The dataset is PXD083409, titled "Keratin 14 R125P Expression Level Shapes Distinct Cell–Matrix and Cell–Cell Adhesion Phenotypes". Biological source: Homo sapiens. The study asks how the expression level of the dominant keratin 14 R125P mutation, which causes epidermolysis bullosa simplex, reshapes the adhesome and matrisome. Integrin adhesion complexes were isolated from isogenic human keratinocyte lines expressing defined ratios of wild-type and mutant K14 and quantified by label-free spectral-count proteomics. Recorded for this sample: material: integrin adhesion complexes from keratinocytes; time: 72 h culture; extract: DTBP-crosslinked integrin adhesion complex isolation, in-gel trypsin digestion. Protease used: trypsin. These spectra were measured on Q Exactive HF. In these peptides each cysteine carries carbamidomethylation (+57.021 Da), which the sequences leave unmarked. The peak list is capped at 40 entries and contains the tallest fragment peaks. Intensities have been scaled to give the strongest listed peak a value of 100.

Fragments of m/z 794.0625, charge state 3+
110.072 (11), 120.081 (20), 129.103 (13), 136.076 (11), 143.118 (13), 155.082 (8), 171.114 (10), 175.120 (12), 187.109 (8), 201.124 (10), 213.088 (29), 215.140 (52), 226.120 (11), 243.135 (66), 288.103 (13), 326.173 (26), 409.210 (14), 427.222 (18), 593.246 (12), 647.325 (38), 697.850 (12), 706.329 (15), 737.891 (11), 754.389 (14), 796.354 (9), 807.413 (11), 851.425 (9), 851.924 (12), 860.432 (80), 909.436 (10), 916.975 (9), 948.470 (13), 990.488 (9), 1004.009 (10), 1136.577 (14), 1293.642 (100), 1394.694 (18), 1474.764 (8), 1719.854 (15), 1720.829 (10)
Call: LEMSSLPDLTPTFNKLCGNSR (confidence 0.99)
Mods: only the fixed ones; Molecular formula: C101H166N28O34S2; Calculated mass: 2379.1563 Da; Precursor error: +3.9 ppm; Explained intensity: 77%; Bond coverage: 11 of 20
Assignments: 1293.642 [y11]; 860.432 [y15 2+]; 243.135 [b2]; 215.140 [a2]; 647.325 [y11 2+]; 213.088 [int(PD)]; 326.173 [int(LPD)]; 120.081 [imm(F)]; 1394.694 [y12]; 427.222 [int(PDLT)]; 1719.854 [y15]; 706.329 [y6]; 409.210 [y7-NH3 2+]; 754.389 [y13 2+]; 948.470 [y8]; 851.924 [y15-NH3 2+]; 593.246 [y5]; 697.850 [y12 2+]; 175.120 [y1]; 1004.009 [y18 2+]; 201.124 [int(SL)]; 851.425 [y15-H2O 2+]; 916.975 [y16 2+]